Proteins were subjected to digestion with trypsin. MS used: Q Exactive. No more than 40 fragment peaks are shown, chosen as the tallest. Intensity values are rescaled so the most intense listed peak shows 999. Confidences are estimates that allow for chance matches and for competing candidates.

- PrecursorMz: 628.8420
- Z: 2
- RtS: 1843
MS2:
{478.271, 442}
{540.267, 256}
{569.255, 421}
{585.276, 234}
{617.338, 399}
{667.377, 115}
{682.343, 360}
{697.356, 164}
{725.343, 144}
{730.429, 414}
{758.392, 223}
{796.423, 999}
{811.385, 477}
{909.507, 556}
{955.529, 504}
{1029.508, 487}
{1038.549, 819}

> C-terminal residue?
Leucine or isoleucine [L/I].

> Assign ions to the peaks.
758.39 [y7+], 1029.51 [y10+], 667.38 [b7+], 796.42 [b8+], 909.51 [b9+], 1038.55 [b10+], 540.27 [int(PAELE)], 569.26 [int(PSSPAE)]

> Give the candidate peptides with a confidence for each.
VKPSSPAELESL
Match confidence: 0.99

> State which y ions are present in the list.
y7 and y10.

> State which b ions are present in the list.
b7, b8, b9 and b10.

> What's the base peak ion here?
The signal at m/z 796.423 is annotated b8+: the first 8 residues (VKPSSPAE), charge 1+.

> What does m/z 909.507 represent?
The peak at m/z 909.507 belongs to b9+, i.e. the first 9 residues (VKPSSPAEL), charge 1+.